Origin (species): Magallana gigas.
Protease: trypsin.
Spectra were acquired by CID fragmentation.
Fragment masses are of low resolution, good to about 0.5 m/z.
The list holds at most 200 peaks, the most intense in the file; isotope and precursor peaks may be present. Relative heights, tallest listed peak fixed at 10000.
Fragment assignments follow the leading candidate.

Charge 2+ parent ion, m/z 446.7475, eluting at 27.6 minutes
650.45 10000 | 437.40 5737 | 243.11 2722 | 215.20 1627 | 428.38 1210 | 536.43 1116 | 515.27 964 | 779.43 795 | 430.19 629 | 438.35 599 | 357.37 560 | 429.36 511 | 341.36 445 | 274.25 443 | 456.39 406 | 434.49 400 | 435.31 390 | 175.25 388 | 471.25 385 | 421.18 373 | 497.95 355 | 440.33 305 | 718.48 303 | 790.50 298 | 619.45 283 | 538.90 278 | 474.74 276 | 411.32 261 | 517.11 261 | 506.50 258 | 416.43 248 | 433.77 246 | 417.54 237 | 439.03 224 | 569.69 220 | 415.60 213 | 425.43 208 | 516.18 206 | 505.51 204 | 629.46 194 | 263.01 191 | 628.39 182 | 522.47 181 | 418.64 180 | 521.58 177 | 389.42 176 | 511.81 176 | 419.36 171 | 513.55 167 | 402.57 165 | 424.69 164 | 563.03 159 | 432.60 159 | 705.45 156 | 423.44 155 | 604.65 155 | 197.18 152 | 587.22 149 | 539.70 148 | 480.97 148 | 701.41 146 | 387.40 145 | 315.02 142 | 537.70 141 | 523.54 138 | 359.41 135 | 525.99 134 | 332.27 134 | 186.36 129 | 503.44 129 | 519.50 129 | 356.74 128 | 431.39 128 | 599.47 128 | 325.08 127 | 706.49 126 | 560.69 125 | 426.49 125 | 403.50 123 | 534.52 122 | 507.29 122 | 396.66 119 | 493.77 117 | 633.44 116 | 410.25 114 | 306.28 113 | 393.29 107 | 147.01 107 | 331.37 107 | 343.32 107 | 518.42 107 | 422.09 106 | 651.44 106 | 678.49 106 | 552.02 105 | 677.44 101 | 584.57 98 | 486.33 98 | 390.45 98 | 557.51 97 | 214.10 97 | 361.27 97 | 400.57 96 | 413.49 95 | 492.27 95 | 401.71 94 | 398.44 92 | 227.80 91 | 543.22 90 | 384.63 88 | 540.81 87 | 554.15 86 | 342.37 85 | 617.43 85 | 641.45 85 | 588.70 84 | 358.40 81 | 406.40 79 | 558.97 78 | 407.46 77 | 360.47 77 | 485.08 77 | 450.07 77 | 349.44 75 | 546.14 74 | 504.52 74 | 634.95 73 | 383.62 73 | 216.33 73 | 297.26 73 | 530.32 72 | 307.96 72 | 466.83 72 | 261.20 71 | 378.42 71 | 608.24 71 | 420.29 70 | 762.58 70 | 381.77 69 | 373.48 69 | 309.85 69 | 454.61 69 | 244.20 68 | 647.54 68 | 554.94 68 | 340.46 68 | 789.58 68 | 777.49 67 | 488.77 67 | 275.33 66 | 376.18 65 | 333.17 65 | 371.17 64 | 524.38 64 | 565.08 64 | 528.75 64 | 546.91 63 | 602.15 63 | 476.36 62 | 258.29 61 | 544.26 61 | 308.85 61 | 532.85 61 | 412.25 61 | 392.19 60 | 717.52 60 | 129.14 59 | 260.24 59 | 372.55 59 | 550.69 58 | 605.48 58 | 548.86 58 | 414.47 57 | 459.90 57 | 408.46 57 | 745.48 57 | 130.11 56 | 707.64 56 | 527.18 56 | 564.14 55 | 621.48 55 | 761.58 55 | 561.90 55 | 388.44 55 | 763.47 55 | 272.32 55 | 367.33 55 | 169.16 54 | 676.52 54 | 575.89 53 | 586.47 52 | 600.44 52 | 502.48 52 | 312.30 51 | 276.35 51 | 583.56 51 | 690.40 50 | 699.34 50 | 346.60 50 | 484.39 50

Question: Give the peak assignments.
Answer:
175.25 → y1 +R
274.25 → y2 +V
437.40 → y3 +Y
536.43 → y4 +V
650.45 → y5 +N
779.43 → y6 +E
243.11 → b2 +IE
357.37 → b3 +N
456.39 → b4 +V
619.45 → b5 +Y
718.48 → b6 +V
215.20 → a2
428.38 → a4
358.40 → b3 M+1
651.44 → y5 M+1

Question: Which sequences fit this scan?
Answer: IENVYVR
Match confidence: 99%
Not ruled out: -

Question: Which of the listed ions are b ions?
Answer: b2, b3, b4, b5 and b6.

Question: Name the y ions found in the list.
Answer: y1, y2, y3, y4, y5 and y6.

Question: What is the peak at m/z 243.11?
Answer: You are looking at b2 at m/z 243.11, which corresponds to the first 2 residues (IE), charge 1+.